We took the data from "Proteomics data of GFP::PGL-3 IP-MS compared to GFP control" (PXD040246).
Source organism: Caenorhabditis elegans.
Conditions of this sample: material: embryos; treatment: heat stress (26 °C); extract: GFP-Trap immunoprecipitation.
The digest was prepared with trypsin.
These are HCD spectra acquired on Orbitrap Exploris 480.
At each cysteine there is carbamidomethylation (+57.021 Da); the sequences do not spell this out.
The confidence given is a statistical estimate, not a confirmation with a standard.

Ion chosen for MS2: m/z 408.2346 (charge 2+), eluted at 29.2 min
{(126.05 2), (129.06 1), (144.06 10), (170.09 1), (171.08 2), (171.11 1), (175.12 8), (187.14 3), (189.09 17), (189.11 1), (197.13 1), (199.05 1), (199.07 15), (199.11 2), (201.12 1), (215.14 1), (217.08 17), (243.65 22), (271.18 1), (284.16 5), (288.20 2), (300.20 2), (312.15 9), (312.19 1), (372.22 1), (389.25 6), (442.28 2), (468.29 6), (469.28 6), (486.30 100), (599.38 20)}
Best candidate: DTLPTLR, 99%
Modified residues: none; Molecular formula: C35H62N10O12; Calculated monoisotopic mass: 814.4549 Da; Precursor error: -0.3 ppm; Protein match: Dynamin (dyn-1, P39055); Precursor neutral mass: 814.455 Da; Order not fixed by the main ion series: D1-T2
Peak labels:
mz,ion
171.11,internal PT-CO
175.12,y1
187.14,internal TL-CO
189.09,a2
197.13,internal TL-H2O
199.07,b2-H2O
199.11,internal PT
215.14,internal TL
217.08,b2
243.65,y4^2
271.18,y2-NH3
288.20,y2
300.20,y5^2
312.15,b3-H2O
372.22,y3-NH3
389.25,y3
468.29,y4-H2O
469.28,y4-NH3
486.30,y4
599.38,y5